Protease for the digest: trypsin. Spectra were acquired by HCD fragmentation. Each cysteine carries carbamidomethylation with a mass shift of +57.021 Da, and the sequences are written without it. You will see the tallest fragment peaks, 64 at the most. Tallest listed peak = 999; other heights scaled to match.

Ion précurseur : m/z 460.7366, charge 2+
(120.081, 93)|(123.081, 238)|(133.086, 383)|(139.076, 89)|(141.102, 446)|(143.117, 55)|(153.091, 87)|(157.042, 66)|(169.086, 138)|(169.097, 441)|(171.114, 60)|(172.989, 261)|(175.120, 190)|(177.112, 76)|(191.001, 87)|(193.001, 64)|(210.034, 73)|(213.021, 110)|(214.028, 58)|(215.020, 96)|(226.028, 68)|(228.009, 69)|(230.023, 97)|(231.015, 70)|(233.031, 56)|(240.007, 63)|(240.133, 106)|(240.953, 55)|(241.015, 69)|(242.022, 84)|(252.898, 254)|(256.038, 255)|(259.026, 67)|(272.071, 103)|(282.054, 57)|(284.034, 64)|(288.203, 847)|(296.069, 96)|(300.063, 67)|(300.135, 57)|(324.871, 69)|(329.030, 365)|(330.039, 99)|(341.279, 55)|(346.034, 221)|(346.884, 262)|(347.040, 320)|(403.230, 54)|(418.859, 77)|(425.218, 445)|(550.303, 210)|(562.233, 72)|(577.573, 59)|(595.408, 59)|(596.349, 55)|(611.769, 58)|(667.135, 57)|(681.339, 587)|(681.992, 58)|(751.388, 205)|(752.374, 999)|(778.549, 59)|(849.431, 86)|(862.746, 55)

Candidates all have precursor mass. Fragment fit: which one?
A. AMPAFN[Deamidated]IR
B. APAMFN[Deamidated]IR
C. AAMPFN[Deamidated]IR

Candidate B.

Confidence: 0.99
Peak labels: {"120.081": "Imm-F", "141.102": "a(2)", "169.097": "b(2)", "175.120": "y(1)", "240.133": "b(3)", "288.203": "y(2)", "403.230": "y(3)", "425.218": "y(7)²⁺", "550.303": "y(4)", "562.233": "int PAMFN[Deamidated]", "681.339": "y(5)", "752.374": "y(6)", "849.431": "y(7)"}